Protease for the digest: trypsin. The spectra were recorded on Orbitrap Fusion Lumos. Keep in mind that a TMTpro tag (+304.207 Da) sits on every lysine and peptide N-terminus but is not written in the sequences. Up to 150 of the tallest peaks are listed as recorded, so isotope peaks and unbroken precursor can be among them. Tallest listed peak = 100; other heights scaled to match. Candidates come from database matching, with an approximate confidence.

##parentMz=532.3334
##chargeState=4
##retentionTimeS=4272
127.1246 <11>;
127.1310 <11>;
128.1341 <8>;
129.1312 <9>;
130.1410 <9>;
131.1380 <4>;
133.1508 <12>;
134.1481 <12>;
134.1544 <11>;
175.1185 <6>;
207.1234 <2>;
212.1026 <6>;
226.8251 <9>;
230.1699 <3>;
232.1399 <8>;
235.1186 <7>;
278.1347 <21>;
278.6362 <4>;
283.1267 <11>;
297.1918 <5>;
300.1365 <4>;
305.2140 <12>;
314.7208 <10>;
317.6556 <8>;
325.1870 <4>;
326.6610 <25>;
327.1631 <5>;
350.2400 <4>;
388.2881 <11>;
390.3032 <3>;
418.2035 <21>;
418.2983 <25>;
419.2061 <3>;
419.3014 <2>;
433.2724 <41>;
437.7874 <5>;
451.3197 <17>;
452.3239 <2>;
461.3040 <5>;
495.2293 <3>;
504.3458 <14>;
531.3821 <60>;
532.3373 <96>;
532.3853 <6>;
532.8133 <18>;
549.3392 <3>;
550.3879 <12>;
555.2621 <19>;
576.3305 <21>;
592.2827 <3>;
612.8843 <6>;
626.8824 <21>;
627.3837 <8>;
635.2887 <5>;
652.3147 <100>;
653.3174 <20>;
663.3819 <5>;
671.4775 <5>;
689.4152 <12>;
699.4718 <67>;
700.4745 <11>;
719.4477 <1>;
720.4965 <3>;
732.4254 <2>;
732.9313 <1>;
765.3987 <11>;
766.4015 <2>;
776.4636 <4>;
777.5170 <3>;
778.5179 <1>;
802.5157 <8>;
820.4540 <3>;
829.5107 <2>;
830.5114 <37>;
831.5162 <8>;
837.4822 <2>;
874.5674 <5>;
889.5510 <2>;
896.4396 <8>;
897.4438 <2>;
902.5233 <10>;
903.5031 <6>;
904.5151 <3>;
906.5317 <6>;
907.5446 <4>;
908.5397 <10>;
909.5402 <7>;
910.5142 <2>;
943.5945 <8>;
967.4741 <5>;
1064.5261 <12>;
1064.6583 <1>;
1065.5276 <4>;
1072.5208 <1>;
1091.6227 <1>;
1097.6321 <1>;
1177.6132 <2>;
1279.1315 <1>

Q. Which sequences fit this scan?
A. GVDIMKPGGLVK
Conf.: confident

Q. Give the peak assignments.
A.
127.1246: reporter ion
127.1310: reporter ion
128.1341: reporter ion
129.1312: reporter ion
130.1410: reporter ion
131.1380: reporter ion
133.1508: reporter ion
134.1481: reporter ion
134.1544: reporter ion
305.2140: intact tag
437.7874: y6^2+
451.3197: y1
452.3239: y1 isotope
461.3040: b2
532.3373: parent^4+
550.3879: y2
576.3305: b3
626.8824: b6^2+
627.3837: b6^2+ isotope
689.4152: b4
720.4965: y4
732.4254: b9^2+
732.9313: b9^2+ isotope
777.5170: y5
778.5179: y5 isotope
820.4540: b5
874.5674: y6
Probably co-isolated: LLPAMLPHGEGR (3+, m/z 532.31): y1 175.1185, y2 232.1399, y4 418.2035, b2 531.3821, y5 555.2621, y6 652.3147, b4 699.4718, y7 765.3987, b5 830.5114, y8 896.4396, b6 943.5945, y9 967.4741, y10 1064.5261, y11 1177.6132